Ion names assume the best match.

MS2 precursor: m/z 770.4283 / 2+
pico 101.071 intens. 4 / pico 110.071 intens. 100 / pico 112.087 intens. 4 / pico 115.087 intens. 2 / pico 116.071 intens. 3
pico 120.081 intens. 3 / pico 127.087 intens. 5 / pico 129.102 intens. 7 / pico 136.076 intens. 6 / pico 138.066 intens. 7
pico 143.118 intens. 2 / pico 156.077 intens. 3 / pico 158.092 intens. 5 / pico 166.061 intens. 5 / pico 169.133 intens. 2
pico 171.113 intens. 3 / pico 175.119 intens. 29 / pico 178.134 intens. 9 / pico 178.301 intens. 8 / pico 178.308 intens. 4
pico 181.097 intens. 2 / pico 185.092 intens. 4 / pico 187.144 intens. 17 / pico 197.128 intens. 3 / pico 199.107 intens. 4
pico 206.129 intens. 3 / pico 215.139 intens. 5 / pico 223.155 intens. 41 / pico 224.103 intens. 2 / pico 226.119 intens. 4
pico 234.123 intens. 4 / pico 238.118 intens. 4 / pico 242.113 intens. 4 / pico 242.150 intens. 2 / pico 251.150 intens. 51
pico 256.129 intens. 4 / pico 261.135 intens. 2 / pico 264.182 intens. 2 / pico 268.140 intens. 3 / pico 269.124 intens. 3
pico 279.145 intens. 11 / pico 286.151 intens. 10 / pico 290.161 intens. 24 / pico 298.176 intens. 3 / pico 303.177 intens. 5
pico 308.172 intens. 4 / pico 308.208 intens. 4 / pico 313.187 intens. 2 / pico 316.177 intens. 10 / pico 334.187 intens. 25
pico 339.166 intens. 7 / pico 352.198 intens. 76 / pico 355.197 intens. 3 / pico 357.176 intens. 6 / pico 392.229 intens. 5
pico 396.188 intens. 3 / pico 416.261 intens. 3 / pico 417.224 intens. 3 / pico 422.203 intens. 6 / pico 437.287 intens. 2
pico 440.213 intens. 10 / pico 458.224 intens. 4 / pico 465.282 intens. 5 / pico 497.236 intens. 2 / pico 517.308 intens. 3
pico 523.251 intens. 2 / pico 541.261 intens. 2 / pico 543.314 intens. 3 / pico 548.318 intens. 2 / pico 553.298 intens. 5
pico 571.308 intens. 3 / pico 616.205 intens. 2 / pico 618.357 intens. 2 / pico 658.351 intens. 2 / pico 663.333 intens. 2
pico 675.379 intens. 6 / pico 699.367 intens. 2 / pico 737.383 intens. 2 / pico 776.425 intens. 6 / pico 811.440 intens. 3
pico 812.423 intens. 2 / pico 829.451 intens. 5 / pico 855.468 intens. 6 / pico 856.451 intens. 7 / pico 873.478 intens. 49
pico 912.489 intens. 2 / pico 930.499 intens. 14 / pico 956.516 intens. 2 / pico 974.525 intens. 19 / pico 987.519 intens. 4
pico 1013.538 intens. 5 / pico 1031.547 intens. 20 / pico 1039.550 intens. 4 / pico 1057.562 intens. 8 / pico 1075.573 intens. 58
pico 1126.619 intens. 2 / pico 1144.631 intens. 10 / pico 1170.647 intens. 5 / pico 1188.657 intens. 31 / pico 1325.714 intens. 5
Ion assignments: 175.119 is y1, 303.177 is y2, 416.261 is y3, 517.308 is y4, 618.357 is y5, 675.379 is y6, 776.425 is y7, 873.478 is y8, 974.525 is y9, 1075.573 is y10, 1188.657 is y11, 1325.714 is y12, 215.139 is b2, 352.198 is b3, 465.282 is b4, 158.092 is y1-NH3, 286.151 is y2-NH3, 658.351 is y6-NH3, 855.468 is y8-H2O, 856.451 is y8-NH3, 956.516 is y9-H2O, 1057.562 is y10-H2O, 1170.647 is y11-H2O, 197.128 is b2-H2O, 334.187 is b3-H2O, 548.318 is b5-H2O, 187.144 is a2, 437.287 is a4, 171.113 is int TP-CO, 181.097 is int TP-H2O, 199.107 is int TP, 223.155 is int IH-CO, 238.118 is int PTG-H2O, 242.150 is int IQ, 251.150 is int IH, 256.129 is int PTG, 357.176 is int TPTG, 458.224 is int PTGTT, 571.308 is int PTGTTI, 101.071 is imm Q, 110.071 is imm H, 112.087 is imm R-NH3
Candidate peptides:
1. TIHLTTPTGTTIQR (0.99)
Chemical formula: C66H114N20O22
Theoretical neutral mass: 1538.8417 Da
Error: +0.3 ppm
Matched intensity: 69%
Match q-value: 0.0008
Source protein: Alpha-2-macroglobulin (a2m, S6DEP8)
Residues: 208-221
Order taken from the database: T1-I2

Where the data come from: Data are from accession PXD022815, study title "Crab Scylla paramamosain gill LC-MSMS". The sample derives from Scylla paramamosain. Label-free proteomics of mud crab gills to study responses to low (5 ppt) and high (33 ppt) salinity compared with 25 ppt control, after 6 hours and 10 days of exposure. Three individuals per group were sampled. The proteins had been digested by trypsin. These are HCD spectra acquired on Orbitrap Fusion Lumos.